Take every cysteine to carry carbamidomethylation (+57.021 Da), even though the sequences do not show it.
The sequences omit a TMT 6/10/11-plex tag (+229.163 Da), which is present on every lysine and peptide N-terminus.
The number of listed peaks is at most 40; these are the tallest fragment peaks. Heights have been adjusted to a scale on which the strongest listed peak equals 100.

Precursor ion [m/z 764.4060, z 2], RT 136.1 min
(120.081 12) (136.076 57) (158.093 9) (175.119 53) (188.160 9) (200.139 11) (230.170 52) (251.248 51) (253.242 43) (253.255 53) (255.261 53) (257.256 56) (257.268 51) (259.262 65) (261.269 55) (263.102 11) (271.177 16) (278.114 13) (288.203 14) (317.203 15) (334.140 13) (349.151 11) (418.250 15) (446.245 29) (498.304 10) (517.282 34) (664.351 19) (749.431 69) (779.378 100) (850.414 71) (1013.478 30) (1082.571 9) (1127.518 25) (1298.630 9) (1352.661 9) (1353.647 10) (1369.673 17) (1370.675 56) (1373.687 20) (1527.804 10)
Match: SEAFDAYNILR (99%)
Formula: C66[13C]4H107N16[15N]O21
Precursor mass error: +2.8 ppm
Intensity explained: 55%
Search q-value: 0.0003
Protein: Nuclear pore complex protein Nup210 (MGAL_10B008439, A0A8B6F7I0)
Order taken from the database: none
Peak identities:
120.08 imm. F
136.08 imm. Y
158.09 y(1)-NH3
175.12 y(1)
230.17 cleaved tag
263.10 internal-FD
271.18 y(2)-NH3
278.11 internal-YN
288.20 y(2)
317.20 b(1)
334.14 internal-AFD
349.15 internal-AYN
418.25 a(2)
446.25 b(2)
498.30 y(4)-NH3
517.28 b(3)
664.35 b(4)
749.43 y(6)
779.38 b(5)
850.41 b(6)
1013.48 b(7)
1082.57 y(9)
1127.52 b(8)
1527.80 precursor

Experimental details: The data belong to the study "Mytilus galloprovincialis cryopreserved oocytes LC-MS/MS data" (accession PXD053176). Biological source: Mytilus galloprovincialis. The sample was digested using trypsin. The instrument used was LTQ Orbitrap Elite.